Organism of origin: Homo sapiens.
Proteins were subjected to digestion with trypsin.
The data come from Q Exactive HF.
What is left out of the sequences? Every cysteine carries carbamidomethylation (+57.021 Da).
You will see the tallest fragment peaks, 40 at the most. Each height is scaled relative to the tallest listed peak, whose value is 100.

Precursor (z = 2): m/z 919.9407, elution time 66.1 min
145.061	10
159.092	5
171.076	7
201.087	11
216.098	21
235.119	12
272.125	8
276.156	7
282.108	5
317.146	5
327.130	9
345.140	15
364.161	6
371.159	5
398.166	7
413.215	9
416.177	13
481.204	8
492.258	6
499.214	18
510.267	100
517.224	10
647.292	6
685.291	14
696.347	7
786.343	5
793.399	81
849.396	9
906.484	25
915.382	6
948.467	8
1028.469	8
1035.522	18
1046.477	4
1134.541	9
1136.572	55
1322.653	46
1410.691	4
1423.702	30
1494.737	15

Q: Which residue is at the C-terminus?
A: The residue is lysine (K).

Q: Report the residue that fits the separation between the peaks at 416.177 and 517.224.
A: A residue mass of 101.048, that of threonine (T), matches the observed gap of 101.047.

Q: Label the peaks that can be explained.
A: b2 (145.06), imm(W) (159.09), int(AQ[Deamidated]) (201.09), b3 (216.10), int(PH) (235.12), int(AQ[Deamidated]A) (272.13), y2 (276.16), a4 (317.15), b4-H2O (327.13), b4 (345.14), int(PHE) (364.16), b5-H2O (398.17), y3 (413.22), b5 (416.18), y4-H2O (492.26), b6-H2O (499.21), y4 (510.27), b6 (517.22), int(PWPHE) (647.29), b7-H2O (685.29), y5 (696.35), b8-H2O (786.34), y6 (793.40), y7 (906.48), b9-H2O (915.38), b10-H2O (1028.47), y8 (1035.52), b10 (1046.48), y9 (1136.57), y10 (1322.65), y11 (1423.70), y12 (1494.74)

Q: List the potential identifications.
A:
#1 SGAQ[Deamidated]ATWTELPWPHEK, probability 99%

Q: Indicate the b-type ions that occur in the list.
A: b2, b3, b4, b5, b6 and b10.

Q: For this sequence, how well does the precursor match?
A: By calculation the m/z is 919.9390, which means an error of +1.8 ppm.

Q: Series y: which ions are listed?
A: y2, y3, y4, y5, y6, y7, y8, y9, y10, y11 and y12.